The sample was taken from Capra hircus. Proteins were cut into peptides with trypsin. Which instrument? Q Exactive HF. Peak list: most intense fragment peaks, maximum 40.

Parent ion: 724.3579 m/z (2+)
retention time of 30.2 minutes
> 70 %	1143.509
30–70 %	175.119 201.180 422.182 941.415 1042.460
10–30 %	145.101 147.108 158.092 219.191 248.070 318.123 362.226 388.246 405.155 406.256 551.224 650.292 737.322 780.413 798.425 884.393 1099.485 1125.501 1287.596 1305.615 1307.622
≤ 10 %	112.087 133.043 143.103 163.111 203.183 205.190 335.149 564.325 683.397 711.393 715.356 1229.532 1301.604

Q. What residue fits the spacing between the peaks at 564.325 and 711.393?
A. The observed gap, 147.068, agrees with the residue mass of phenylalanine (F), 147.068.

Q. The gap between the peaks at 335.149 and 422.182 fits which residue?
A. Gap of 87.033 observed, consistent with residue mass 87.032 for serine (S).

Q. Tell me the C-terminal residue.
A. R, that is, arginine.

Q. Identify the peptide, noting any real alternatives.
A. {"[iTRAQ8plex]-TTGFSVESC[Carbamidomethyl]R": 0.99}

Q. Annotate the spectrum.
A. immonium R-NH3 at 112.087; immonium C(cam) at 133.043; y1-NH3 at 158.092; y1 at 175.119; int SC[Carbamidomethyl] at 248.070; y2-NH3 at 318.123; y2 at 335.149; y3-NH3 at 405.155; b1 at 406.256; y3 at 422.182; y4 at 551.224; b3 at 564.325; y5 at 650.292; a4 at 683.397; b4 at 711.393; precursor-H2O++ at 715.356; y6 at 737.322; b5-H2O at 780.413; b5 at 798.425; y7 at 884.393; y8 at 941.415; y9 at 1042.460

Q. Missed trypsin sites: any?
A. No.

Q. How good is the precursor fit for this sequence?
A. The mass error is -4.6 ppm, as the calculated m/z is 724.3613.